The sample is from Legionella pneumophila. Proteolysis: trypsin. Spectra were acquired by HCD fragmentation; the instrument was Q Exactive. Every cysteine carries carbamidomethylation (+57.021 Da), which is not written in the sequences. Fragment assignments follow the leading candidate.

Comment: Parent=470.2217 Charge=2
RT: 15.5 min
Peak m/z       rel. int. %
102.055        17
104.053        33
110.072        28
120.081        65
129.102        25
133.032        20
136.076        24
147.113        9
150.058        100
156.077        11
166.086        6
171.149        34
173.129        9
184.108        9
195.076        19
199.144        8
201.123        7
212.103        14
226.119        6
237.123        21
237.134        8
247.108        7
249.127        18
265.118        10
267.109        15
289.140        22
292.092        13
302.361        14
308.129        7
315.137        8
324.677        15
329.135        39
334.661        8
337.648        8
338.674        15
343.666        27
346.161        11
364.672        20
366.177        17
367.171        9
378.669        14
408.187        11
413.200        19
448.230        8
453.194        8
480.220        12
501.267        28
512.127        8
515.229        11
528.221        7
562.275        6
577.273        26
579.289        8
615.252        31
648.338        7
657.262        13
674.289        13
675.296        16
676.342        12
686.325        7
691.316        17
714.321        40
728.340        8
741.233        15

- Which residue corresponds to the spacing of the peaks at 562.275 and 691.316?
  The distance between the peaks is 129.041, which fits the residue mass of glutamate (E), 129.043.

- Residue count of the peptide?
  Residue count: 8.

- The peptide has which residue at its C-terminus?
  M = methionine.

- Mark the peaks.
  - 150.058: y1 +M
- 249.127: y2 +V
- 515.229: y4 +HE
- 728.340: y6 +NV
- 364.672: y6++
- 413.200: y7++ +P
- 212.103: b2 +NP
- 562.275: b5 +NVH
- 691.316: b6 +E
- 346.161: b6++
- 195.076: b2-NH3
- 408.187: b4-NH3
- 674.289: b6-NH3
- 337.648: b6-NH3++
- 184.108: a2
- 366.177: int(VHE)
- 448.230: int(PNVH)
- 480.220: int(NVHE)
- 577.273: int(PNVHE)
- 676.342: int(PNVHEV)
- 102.055: immonium E
- 104.053: immonium M
- 110.072: immonium H

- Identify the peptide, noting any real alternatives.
  NPNVHEVM [0.98]

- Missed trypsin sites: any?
  No site was missed.

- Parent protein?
  Putative lipoprotein (plpA, Q8RNQ4), residues 53 to 60; it is shared, with other genes numbering 2.